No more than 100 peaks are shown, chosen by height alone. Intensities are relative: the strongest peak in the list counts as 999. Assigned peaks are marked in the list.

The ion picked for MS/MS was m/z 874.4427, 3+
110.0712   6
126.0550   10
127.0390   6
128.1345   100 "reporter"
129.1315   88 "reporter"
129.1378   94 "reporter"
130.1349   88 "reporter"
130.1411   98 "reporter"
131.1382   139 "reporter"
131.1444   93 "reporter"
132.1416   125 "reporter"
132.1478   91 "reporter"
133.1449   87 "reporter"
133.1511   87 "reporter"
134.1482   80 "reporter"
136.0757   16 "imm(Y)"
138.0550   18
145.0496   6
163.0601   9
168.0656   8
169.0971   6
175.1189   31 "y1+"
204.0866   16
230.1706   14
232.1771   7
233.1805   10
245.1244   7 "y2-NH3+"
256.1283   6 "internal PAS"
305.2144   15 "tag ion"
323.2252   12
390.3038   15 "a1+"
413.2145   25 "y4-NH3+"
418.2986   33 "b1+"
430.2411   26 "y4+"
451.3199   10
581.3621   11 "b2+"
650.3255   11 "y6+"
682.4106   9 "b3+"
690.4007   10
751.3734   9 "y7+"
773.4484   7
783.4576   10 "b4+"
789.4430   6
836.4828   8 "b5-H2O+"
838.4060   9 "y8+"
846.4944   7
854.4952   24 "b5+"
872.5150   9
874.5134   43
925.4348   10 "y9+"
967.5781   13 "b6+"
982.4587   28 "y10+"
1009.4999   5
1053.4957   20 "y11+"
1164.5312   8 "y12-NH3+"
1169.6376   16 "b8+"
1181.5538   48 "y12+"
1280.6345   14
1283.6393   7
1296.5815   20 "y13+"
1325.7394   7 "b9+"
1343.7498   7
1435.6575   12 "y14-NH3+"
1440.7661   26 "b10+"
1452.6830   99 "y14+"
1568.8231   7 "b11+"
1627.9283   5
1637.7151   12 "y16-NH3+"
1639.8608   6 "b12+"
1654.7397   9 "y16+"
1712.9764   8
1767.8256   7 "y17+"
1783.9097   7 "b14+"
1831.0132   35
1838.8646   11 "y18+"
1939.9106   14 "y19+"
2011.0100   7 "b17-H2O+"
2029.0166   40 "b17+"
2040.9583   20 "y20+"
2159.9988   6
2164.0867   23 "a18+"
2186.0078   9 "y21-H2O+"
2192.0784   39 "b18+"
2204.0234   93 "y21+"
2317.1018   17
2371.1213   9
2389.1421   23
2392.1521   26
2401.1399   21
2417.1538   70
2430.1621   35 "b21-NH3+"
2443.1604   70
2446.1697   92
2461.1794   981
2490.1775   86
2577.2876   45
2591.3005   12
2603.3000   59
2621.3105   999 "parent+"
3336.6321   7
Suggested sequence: (tmtpro)-IYTTALSDRDQAGSSTGYPASR (99%)
Modifications: a TMTpro tag on the N-terminus
Elemental formula: C105[13C]7H178N30[15N]2O40
Precursor mass error: +0.3 ppm
Matched intensity: 63%
Backbone bonds with an ion: 18 of 21
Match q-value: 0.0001
Precursor neutral mass: 2620.306 Da
Order not shown by the fragments: S7-D8, P19-S21

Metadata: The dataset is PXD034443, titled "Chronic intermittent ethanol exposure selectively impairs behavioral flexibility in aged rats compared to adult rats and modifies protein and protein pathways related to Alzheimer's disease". The sample comes from Rattus norvegicus. The sample: material: hippocampus; time: aged (70 weeks old at start); tmt mix: ethanol gavage and water gavage rats; fraction: 3. Enzymatic digestion was performed using trypsin. Which instrument? Q Exactive HF.